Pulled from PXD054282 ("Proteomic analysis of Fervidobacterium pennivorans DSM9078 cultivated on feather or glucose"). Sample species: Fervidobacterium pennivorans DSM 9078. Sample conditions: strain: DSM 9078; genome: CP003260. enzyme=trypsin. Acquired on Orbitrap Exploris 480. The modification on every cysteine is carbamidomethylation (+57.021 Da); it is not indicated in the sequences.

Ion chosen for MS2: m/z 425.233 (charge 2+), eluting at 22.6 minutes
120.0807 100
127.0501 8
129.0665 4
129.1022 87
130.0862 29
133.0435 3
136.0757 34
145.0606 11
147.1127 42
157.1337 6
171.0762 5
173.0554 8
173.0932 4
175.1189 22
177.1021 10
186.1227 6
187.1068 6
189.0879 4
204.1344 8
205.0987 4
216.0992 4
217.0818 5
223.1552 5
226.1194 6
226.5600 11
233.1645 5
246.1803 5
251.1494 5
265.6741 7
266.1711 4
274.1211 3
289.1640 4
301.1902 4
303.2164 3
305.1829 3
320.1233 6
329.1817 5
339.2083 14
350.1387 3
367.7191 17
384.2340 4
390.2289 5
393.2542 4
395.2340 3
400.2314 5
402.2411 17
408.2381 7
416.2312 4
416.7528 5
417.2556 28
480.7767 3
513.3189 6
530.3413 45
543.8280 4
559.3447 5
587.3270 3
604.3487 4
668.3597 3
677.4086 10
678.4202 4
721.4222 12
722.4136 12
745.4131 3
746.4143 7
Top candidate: DGFLNRK
How sure: secure
Alternatives: none close
Calculated mass: 848.4505 Da; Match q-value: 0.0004; Source protein: Transcriptional regulator (Ferpe_0781, H9UBK5); Measured neutral mass: 848.451 Da; Order not shown by the fragments: none
Matched peaks:
120.0807 100 immonium F
127.0501 8 ?
129.0665 4 ?
129.1022 87 y1-H2O
130.0862 29 y1-NH3
133.0435 3 ?
136.0757 34 ?
145.0606 11 a2
147.1127 42 y1
157.1337 6 ?
171.0762 5 ?
173.0554 8 b2
173.0932 4 ?
175.1189 22 ?
177.1021 10 internal GF-CO
186.1227 6 ?
187.1068 6 ?
189.0879 4 ?
204.1344 8 ?
205.0987 4 internal GF
216.0992 4 ?
217.0818 5 ?
223.1552 5 ?
226.1194 6 ?
226.5600 11 ?
233.1645 5 ?
246.1803 5 ?
251.1494 5 ?
265.6741 7 y4(2+)
266.1711 4 ?
274.1211 3 ?
289.1640 4 ?
301.1902 4 ?
303.2164 3 y2
305.1829 3 ?
320.1233 6 b3
329.1817 5 ?
339.2083 14 y5(2+)
350.1387 3 ?
367.7191 17 y6(2+)
384.2340 4 internal LNR
390.2289 5 ?
393.2542 4 ?
395.2340 3 ?
400.2314 5 y3-NH3
402.2411 17 ?
408.2381 7 ?
416.2312 4 parent-H2O(2+)
416.7528 5 ?
417.2556 28 y3
480.7767 3 ?
513.3189 6 y4-NH3
530.3413 45 y4
543.8280 4 ?
559.3447 5 ?
587.3270 3 ?
604.3487 4 ?
668.3597 3 ?
677.4086 10 y5
678.4202 4 ?
721.4222 12 ?
722.4136 12 ?
745.4131 3 ?
746.4143 7 ?